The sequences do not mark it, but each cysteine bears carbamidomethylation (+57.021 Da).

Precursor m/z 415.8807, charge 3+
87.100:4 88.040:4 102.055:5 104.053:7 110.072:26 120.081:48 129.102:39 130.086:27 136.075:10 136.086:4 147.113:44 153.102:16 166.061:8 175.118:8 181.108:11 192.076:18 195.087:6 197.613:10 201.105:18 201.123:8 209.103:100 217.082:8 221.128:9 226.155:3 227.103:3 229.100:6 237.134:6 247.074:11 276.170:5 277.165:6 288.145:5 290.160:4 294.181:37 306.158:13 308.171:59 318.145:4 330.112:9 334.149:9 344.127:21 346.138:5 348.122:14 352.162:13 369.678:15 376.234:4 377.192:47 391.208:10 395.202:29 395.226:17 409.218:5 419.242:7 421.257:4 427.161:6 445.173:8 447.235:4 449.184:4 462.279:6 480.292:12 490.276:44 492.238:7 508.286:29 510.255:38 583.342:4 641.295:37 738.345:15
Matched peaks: 147.113 -> y1 +K; 294.181 -> y2 +F; 395.226 -> y3 +T; 510.255 -> y4 +D; 641.295 -> y5 +M; 738.345 -> y6 +P; 369.678 -> y6^2; 209.103 -> b2 +AH; 308.171 -> b3 +V; 395.202 -> b4 +S; 508.286 -> b5 +L; 129.102 -> y1-H2O; 130.086 -> y1-NH3; 276.170 -> y2-H2O; 290.160 -> b3-H2O; 377.192 -> b4-H2O; 490.276 -> b5-H2O; 181.108 -> a2; 480.292 -> a5; 201.105 -> internal-PM-CO; 201.123 -> internal-SL; 217.082 -> internal-DT; 229.100 -> internal-PM; 237.134 -> internal-HV; 247.074 -> internal-MD; 330.112 -> internal-MDT-H2O; 344.127 -> internal-PMD; 348.122 -> internal-MDT; 445.173 -> internal-PMDT; 88.040 -> immonium D; 104.053 -> immonium M; 110.072 -> immonium H; 120.081 -> immonium F
Likeliest peptide: AHVSLPMDTFK - 0.99
Theoretical neutral mass: 1244.6223 Da
Backbone bonds with an ion: 9 of 10
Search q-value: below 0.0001
Precursor neutral mass: 1244.620 Da
Stretches of unproven order: A1-H2

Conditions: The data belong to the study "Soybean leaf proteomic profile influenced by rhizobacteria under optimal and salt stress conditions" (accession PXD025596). The sample analysed here came from Glycine max. Leaf protein extracted with a plant total protein kit after methanol/acetone washes, tryptic digestion, shotgun LC-MS/MS on Orbitrap, Mascot search against soybean RefSeq. Sample details: material: leaf; setting: growth chamber, vermiculite; time: 28 days after planting. Protein digestion was performed with trypsin. Acquired on Q Exactive HF.